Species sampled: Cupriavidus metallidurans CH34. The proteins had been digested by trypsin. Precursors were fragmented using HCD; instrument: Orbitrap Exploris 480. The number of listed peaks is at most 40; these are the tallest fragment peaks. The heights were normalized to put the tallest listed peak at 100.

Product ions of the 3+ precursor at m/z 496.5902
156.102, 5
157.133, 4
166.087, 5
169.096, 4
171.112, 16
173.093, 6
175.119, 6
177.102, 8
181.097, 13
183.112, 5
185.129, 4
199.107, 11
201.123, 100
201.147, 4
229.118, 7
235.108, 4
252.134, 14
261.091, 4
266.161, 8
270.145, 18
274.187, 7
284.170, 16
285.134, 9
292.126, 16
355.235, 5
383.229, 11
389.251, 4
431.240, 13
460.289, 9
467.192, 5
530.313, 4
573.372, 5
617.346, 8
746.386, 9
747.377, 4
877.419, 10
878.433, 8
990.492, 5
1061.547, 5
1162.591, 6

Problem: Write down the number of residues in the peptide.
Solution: Residue count: 13.

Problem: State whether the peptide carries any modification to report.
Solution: No modifications to list.

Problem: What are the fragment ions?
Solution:
| m/z | ion |
|---|---|
| 284.170 | y2 +HK |
| 431.240 | y3 +F |
| 530.313 | y4 +V |
| 617.346 | y5 +S |
| 746.386 | y6 +E |
| 877.419 | y7 +M |
| 990.492 | y8 +L |
| 1061.547 | y9 +A |
| 1162.591 | y10 +T |
| 229.118 | b2 +DL |
| 266.161 | y2-H2O |
| 201.123 | a2 |
| 157.133 | internal AL-CO |
| 171.112 | internal PT-CO |
| 173.093 | internal TA |
| 181.097 | internal PT-H2O |
| 185.129 | internal AL |
| 199.107 | internal PT |
| 252.134 | internal PTA-H2O |
| 261.091 | internal ME |
| 270.145 | internal PTA |
| 285.134 | internal FH |
| 383.229 | internal LPTA |

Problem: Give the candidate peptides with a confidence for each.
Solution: DLPTALMESVFHK
Probability: 0.99

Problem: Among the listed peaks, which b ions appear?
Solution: b2.